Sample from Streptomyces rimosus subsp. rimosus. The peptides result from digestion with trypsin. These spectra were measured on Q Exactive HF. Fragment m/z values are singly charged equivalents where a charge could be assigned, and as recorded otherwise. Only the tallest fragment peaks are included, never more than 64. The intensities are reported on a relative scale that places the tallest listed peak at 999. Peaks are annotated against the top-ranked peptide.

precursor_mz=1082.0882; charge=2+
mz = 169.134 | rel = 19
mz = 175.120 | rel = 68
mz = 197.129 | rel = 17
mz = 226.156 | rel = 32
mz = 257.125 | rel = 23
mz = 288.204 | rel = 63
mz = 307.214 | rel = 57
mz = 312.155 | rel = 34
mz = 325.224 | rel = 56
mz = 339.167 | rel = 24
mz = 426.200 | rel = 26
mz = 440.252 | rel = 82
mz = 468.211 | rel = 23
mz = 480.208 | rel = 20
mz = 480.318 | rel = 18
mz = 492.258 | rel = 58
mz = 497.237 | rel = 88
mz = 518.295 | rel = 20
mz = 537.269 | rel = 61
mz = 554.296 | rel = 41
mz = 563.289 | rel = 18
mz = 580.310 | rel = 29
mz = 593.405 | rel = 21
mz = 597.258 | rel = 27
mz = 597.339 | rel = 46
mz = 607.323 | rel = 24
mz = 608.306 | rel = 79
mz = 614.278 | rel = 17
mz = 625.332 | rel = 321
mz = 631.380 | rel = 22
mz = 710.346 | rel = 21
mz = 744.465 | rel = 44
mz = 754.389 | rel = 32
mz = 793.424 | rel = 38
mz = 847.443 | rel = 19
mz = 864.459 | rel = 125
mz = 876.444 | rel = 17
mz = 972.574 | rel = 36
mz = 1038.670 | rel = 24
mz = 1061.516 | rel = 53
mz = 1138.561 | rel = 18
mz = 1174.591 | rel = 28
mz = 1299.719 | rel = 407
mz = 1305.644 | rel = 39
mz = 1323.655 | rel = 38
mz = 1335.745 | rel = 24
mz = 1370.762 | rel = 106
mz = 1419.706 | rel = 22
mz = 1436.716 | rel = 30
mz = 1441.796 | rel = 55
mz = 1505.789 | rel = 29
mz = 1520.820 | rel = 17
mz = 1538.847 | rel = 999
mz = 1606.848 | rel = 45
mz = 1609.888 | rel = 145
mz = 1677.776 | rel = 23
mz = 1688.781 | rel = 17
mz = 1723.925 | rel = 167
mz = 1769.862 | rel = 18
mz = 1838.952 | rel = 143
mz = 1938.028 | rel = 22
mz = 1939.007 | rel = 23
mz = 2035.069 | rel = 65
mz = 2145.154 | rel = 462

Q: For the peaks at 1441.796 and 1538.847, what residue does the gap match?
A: A difference of 97.051 is observed; it matches proline (P), residue mass 97.053.

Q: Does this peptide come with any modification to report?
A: No reportable modification.

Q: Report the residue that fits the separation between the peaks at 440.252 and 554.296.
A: The residue matching the gap of 114.044 is asparagine (N), residue mass 114.043.

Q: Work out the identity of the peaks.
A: 175.120 y1, 288.204 y2, 518.295 y4, 631.380 y5, 744.465 y6, 972.574 y8, 1299.719 y11, 1370.762 y12, 1441.796 y13, 1538.847 y14, 1609.888 y15, 1723.925 y16, 1838.952 y17, 1938.028 y18, 2035.069 y19, 226.156 b2, 325.224 b3, 440.252 b4, 554.296 b5, 625.332 b6, 793.424 b8, 864.459 b9, 1419.706 b14, 307.214 b3-H2O, 537.269 b5-NH3, 607.323 b6-H2O, 608.306 b6-NH3, 597.339 a6, 169.134 int. PV-CO, 197.129 int. PV, 312.155 int. PVD, 426.200 int. PVDN, 497.237 int. PVDNA

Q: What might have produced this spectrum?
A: KPVDNAPAAPTEVELLTEIR [near certain, 99%]

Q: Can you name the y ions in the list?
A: y1, y2, y4, y5, y6, y8, y11, y12, y13, y14, y15, y16, y17, y18 and y19.

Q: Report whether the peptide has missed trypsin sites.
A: No.

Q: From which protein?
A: Large-conductance mechanosensitive channel (mscL, A0ABY3Z4H6), residues 120 to 139.